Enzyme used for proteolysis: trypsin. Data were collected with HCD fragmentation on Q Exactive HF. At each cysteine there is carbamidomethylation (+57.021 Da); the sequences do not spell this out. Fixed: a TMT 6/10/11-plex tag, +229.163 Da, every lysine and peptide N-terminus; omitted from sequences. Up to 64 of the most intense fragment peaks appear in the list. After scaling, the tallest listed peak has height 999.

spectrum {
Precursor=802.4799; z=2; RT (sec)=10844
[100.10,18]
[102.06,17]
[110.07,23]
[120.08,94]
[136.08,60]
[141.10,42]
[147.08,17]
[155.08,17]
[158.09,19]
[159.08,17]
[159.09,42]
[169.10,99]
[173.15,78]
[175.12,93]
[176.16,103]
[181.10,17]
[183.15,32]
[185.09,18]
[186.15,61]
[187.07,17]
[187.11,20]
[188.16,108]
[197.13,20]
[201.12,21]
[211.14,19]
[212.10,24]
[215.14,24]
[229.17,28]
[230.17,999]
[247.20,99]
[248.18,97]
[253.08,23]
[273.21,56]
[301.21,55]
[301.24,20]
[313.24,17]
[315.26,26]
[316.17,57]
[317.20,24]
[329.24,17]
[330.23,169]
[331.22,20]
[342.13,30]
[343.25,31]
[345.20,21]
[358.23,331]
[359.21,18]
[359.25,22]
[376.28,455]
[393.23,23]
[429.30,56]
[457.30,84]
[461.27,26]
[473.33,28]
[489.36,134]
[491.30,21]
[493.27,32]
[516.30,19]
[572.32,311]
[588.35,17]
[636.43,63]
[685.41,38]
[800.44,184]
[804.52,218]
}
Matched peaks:
376.28,y_1
489.36,y_2
636.43,y_3
804.52,y_5
358.23,b_1
457.30,b_2
572.32,b_3
685.41,b_4
800.44,b_5
359.25,y_1-NH3
330.23,a_1
429.30,a_2
141.10,int(PA-CO)
169.10,int(PA)
316.17,int(PAF)
120.08,imm F
230.17,tag ion
Best candidate: QVDLDPAFLK
Confidence in the match: 99%
Modifications: only the fixed ones
Calculated mass: 1602.9387 Da
Matched intensity: 67%
Measured neutral mass: 1602.945 Da